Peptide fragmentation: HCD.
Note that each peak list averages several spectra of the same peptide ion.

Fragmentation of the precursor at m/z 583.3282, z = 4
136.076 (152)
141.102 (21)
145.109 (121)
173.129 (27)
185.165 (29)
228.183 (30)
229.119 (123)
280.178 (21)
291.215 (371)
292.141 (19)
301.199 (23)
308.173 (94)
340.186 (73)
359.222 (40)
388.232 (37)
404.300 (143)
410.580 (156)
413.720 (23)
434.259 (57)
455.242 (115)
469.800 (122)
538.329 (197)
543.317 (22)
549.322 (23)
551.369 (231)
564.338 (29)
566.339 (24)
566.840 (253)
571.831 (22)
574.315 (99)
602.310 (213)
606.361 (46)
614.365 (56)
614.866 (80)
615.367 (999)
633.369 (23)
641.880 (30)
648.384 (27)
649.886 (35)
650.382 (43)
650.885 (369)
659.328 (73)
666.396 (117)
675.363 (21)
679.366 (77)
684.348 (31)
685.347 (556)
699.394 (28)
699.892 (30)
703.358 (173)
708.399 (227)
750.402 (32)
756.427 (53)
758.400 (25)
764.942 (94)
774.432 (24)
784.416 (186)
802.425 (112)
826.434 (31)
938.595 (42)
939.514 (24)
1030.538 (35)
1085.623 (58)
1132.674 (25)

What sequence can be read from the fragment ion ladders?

Given a precursor m/z of 583.3282 and a charge of 4+, the neutral mass equals 2329.284 Da.

y series | from C-terminus | start H2O + H+ (19.018):
y1 291.215: +272.197 = K(+144.10)
y2 404.300: +113.085 = L/I
y3 551.369: +147.069 = F
y4 666.396: +115.027 = D
y5 938.595: +272.199 = K(+144.10)
y7 1132.674: +194.079 = a gap that may be G + H (this step gives no order)
What remains between the final y ion and the whole peptide (MH+)? 1197.62 = an unresolved gap

b ions read from the N-terminal end; the starting point is a proton (1.007):
b1 308.173: +307.166 = Y with the terminal +144.10
b2 455.242: +147.069 = F
b3 602.310: +147.068 = F
b4 703.358: +101.048 = T
b5 802.425: +99.067 = V
b7 1030.538: +228.113 = a gap that may be D + L/I, or E + V, or M + P (this step gives no order)

Across the two ladders, b 1030.538 to the complement of y 1132.674: 168.09 = a gap that may be A + P (this step gives no order)

Reading, N- to C-terminus: (+144.10)-YFFTV<gap 228.113><gap 168.09><gap 194.079>K(+144.10)DFLK(+144.10) (unresolved stretches are given as masses). L = Leu or Ile.

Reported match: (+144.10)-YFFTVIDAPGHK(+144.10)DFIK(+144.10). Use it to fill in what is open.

ID accounts for the 228.113 gap (calc. 228.111).
AP accounts for the 168.09 gap (calc. 168.090).
GH accounts for the 194.079 gap (calc. 194.080).
The peptide's calculated mass is 2329.284 Da.

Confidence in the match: 99%
Ions assigned:
136.08 → immonium Y
145.11 → tag ion
229.12 → ID internal
280.18 → a1
291.22 → y1
292.14 → PGH internal
308.17 → b1
359.22 → y6+++
388.23 → K(+144.10)D internal
404.30 → y2
410.58 → y8+++
434.26 → y9+++
455.24 → b2
469.80 → y5++
538.33 → y6++
543.32 → y12+++
551.37 → y3
564.34 → PGHK(+144.10) internal
566.84 → y7++
574.32 → a3
602.31 → b3
606.36 → y8-H2O++
615.37 → y8++
641.88 → y9-H2O++
648.38 → y4-H2O
650.89 → y9++
666.40 → y4
675.36 → a4
679.37 → PGHK(+144.10)D internal
685.35 → b4-H2O
699.39 → y10-H2O++
699.89 → y10-NH3++
703.36 → b4
708.40 → y10++
756.43 → y11-NH3++
764.94 → y11++
774.43 → a5
784.42 → b5-H2O
802.43 → b5
826.43 → PGHK(+144.10)DF internal
938.60 → y5
1030.54 → b7
1132.67 → y7